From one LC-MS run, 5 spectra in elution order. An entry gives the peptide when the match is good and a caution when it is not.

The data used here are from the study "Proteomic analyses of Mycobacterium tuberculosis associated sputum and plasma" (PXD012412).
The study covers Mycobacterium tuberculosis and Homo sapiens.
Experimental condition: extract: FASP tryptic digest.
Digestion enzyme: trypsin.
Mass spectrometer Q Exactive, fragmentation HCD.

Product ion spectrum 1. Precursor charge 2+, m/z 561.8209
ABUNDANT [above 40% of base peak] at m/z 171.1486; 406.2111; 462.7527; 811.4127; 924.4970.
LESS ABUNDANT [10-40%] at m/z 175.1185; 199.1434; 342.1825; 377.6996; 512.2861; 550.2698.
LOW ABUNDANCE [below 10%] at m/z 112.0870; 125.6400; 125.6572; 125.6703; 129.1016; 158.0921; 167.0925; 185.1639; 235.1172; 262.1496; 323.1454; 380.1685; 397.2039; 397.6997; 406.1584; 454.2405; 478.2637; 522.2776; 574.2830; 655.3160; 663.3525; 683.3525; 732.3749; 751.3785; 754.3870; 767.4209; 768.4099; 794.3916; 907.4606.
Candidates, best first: {"VVLGAH(+57.02)NLSR": "more likely than not"}
Assigned peaks: 112.0870 imm(R-NH3); 158.0921 y1-NH3; 171.1486 a2; 175.1185 y1; 199.1434 b2; 262.1496 y2; 323.1454 int GAH(+57.02); 342.1825 y5 2+; 377.6996 y6 2+; 380.1685 int AH(+57.02)N; 397.2039 y7-H2O 2+; 397.6997 y7-NH3 2+; 406.2111 y7 2+; 454.2405 y8-NH3 2+; 462.7527 y8 2+; 512.2861 y9 2+; 683.3525 y5; 754.3870 y6; 794.3916 y7-NH3; 811.4127 y7; 924.4970 y8

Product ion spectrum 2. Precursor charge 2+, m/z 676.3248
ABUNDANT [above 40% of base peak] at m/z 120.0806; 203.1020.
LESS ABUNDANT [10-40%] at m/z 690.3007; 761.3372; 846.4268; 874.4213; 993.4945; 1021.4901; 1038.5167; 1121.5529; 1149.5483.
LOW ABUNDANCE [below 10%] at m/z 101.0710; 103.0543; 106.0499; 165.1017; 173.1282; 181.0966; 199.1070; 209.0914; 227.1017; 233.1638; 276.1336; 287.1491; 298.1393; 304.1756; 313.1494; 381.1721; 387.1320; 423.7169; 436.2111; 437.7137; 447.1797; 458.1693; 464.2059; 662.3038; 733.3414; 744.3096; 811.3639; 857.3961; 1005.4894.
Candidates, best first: {"FRC(+57.02)PEALFQPS": "about even", "FRC(+57.02)PEAIFQPS": "about even"}
The I/L forms fit the peaks equally well.
Assigned peaks (first sequence): 101.0710 imm(Q); 106.0499 y1; 120.0806 imm(F); 199.1070 int PE-CO; 203.1020 y2; 209.0914 int PE-H2O; 227.1017 int PE; 276.1336 int FQ; 287.1491 b2-NH3; 298.1393 int PEA; 304.1756 b2; 313.1494 y3-H2O; 381.1721 b6 2+; 387.1320 int C(+57.02)PE; 436.2111 a3; 437.7137 b7 2+; 447.1797 b3-NH3; 458.1693 int C(+57.02)PEA; 464.2059 b3; 662.3038 a5; 690.3007 b5; 733.3414 a6; 744.3096 b6-NH3; 761.3372 b6; 846.4268 a7; 857.3961 b7-NH3; 874.4213 b7; 993.4945 a8; 1021.4901 b8; 1121.5529 a9; 1149.5483 b9

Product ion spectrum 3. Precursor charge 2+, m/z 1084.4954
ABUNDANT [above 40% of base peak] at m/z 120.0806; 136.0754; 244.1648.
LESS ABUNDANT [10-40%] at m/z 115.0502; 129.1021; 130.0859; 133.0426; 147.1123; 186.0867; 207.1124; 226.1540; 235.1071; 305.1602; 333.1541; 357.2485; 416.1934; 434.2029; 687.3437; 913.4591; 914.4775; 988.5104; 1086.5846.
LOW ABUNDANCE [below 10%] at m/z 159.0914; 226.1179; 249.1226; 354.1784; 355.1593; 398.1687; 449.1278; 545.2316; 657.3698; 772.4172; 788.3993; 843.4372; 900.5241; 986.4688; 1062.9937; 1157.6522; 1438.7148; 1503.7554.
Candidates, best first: {"(+43.01)-AAFTEC(+57.02)C(+57.02)QAADKAAC(+57.02)LLPK": "highly likely"}
Modified residues: carbamylation on the N-terminus, carbamidomethylation on C6, carbamidomethylation on C7 and carbamidomethylation on C15
Elemental formula: C90H146N26O30S3
Theoretical neutral mass: 2166.9860 Da
Share of listed intensity explained: 60%
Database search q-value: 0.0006
Protein match: Albumin (ALB, P02768)
Residues the ladder does not order: E5-A9, A10-D11, K12-L16
Assigned peaks: 115.0502 b1; 120.0806 imm(F); 129.1021 y1-H2O; 130.0859 y1-NH3; 133.0426 imm(C(cam)); 147.1123 y1; 186.0867 b2; 226.1540 y2-H2O; 244.1648 y2; 249.1226 int FT; 305.1602 a3; 333.1541 b3; 357.2485 y3; 416.1934 b4-H2O; 434.2029 b4; 449.1278 int C(+57.02)C(+57.02)Q; 545.2316 b5-H2O; 900.5241 y8; 1086.5846 y10

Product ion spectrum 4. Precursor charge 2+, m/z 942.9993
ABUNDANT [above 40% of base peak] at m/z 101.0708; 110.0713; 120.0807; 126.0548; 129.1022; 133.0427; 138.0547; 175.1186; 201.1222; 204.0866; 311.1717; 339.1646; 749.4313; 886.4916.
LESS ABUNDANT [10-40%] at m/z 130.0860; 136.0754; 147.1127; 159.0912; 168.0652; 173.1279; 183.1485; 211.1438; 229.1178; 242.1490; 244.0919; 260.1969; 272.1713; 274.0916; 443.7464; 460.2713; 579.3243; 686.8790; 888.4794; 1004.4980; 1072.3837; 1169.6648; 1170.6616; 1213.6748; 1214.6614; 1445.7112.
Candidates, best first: {"DLSDQIAELQAQIAELK": "more likely than not"}
Assigned peaks: 101.0708 imm(Q); 129.1022 y1-H2O; 130.0860 y1-NH3; 147.1127 y1; 201.1222 a2; 229.1178 b2; 260.1969 y2; 460.2713 y4; 1213.6748 y11

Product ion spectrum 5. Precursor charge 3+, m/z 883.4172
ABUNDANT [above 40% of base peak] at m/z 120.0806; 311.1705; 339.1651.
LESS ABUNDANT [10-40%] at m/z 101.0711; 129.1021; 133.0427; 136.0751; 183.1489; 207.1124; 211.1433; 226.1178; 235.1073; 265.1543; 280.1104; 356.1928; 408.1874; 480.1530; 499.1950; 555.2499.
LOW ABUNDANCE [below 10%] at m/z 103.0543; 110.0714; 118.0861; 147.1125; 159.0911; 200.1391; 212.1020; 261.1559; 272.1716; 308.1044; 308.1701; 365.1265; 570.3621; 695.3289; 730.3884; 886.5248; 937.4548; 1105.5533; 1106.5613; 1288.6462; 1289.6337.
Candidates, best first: {"KM(+15.99)ADPQSIQESQN(+0.98)LSMFLANHNK": "less likely", "KM(+15.99)ADPQSIQESQNLSMFLAN(+0.98)HNK": "less likely", "KM(+15.99)ADPQ(+0.98)SIQESQNLSMFLANHNK": "less likely", "KM(+15.99)ADPQSIQ(+0.98)ESQNLSMFLANHNK": "less likely"}
Assigned peaks (first sequence): 101.0711 imm(Q); 110.0714 imm(H); 120.0806 imm(F); 129.1021 y1-H2O; 147.1125 y1; 261.1559 y2; 1289.6337 y11